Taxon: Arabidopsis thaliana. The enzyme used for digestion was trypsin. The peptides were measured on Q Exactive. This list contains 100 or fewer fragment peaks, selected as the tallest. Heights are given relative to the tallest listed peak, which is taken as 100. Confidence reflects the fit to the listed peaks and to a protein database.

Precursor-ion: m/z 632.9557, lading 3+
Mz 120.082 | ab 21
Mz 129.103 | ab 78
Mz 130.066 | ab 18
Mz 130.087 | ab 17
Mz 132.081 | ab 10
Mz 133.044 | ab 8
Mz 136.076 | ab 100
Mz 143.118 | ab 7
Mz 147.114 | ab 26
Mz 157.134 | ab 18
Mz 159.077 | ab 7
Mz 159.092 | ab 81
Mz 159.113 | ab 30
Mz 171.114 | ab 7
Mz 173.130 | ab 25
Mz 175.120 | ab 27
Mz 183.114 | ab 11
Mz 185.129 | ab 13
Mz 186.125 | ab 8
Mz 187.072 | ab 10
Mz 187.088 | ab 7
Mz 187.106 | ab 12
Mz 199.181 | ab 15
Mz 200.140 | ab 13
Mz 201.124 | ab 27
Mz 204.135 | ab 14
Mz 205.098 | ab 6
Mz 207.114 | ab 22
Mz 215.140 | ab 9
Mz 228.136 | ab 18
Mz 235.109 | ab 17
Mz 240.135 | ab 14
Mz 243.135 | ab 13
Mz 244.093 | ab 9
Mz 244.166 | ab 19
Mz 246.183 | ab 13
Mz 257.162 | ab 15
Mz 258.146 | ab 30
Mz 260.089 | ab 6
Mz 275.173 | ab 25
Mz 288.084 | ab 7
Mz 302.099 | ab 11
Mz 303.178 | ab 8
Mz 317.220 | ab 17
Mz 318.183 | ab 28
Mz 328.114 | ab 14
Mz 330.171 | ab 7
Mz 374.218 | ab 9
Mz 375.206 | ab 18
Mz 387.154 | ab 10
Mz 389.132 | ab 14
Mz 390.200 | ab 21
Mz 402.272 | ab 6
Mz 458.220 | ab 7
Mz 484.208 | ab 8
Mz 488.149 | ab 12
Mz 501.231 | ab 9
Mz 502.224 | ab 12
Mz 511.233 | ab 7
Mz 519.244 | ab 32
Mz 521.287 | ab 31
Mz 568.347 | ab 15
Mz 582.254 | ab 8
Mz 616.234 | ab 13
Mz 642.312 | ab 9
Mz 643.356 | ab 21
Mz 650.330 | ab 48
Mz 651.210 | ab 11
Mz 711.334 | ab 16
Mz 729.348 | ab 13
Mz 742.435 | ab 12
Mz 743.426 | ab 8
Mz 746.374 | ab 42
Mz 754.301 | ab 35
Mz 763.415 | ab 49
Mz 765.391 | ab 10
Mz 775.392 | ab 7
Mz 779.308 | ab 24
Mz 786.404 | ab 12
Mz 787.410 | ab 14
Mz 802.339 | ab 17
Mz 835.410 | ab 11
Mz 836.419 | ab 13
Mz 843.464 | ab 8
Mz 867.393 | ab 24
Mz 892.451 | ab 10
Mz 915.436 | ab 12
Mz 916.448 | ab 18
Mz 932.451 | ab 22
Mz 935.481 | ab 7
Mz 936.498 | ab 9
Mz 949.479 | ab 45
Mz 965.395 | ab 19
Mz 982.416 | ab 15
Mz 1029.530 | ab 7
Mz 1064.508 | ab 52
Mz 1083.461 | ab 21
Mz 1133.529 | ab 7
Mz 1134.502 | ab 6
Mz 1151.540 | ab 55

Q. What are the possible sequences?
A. SVKPDDC(+57.02)YWNIEDQK
Confidence: confident, 99%
Could also be: none close

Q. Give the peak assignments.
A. 147.11 is y(1)+ +K, 275.17 is y(2)+ +Q, 390.20 is y(3)+ +D, 519.24 is y(4)+ +E, 746.37 is y(6)+ +NI, 932.45 is y(7)+ +W, 187.11 is b(2)+ +SV, 642.31 is b(6)+, 802.34 is b(7)+ +C(+57.02), 965.40 is b(8)+ +Y, 129.10 is y(1)-H2O+, 130.09 is y(1)-NH3+, 257.16 is y(2)-H2O+, 258.15 is y(2)-NH3+, 187.09 is y(3)-NH3++, 501.23 is y(4)-H2O+, 502.22 is y(4)-NH3+, 729.35 is y(6)-NH3+, 915.44 is y(7)-NH3+, 458.22 is y(7)-NH3++, 159.11 is a(2)+, 328.11 is internal PDD, 488.15 is internal PDDC(+57.02), 651.21 is internal PDDC(+57.02)Y, 133.04 is immonium C(cam), 136.08 is immonium Y, 159.09 is immonium W

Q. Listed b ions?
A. b2, b6, b7 and b8.

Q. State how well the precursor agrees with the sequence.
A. Against the calculated m/z of 632.9526, the error is +4.9 ppm.